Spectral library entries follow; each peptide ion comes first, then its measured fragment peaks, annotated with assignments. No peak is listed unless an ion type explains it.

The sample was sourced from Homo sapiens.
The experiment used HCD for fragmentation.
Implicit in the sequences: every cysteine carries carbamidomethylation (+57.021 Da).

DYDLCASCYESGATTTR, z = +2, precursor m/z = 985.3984
133.043 9 imm. C(cam)
136.075 9 imm. Y
175.119 15 y1
201.122 7 int DL-CO
204.080 6 int CA-CO
229.117 5 int DL
232.074 5 int CA
251.102 41 a2
274.121 9 int LC
276.165 7 y2
279.097 36 b2
301.096 3 int CAS-H2O
319.107 6 int CAS
376.114 6 b3-H2O
377.213 11 y3
389.148 7 int DLC
394.123 100 b3
460.185 3 int DLCA
478.261 15 y4
479.208 3 a4
507.206 11 b4
549.299 5 y5
606.320 15 y6
667.234 3 b5
693.351 34 y7
738.269 5 b6
822.392 22 y8
968.433 3 y9-NH3
1145.486 25 y10
1214.499 4 y11-H2O
1232.518 52 y11
1286.537 4 y12-NH3
1303.555 35 y12
1463.586 28 y13
Certainty: 99%

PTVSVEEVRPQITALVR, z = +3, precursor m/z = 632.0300
101.071 27 imm. Q
102.055 22 imm. E
171.113 49 a2
175.119 62 y1
181.097 54 b2-H2O
199.107 43 b2
257.160 10 y2-NH3
280.165 13 b3-H2O
576.864 41 y10^2
641.386 16 y11^2
705.906 34 y12^2
798.955 100 y14^2
848.490 69 y15^2
897.552 43 y8
899.014 61 y16^2
Certainty: 99%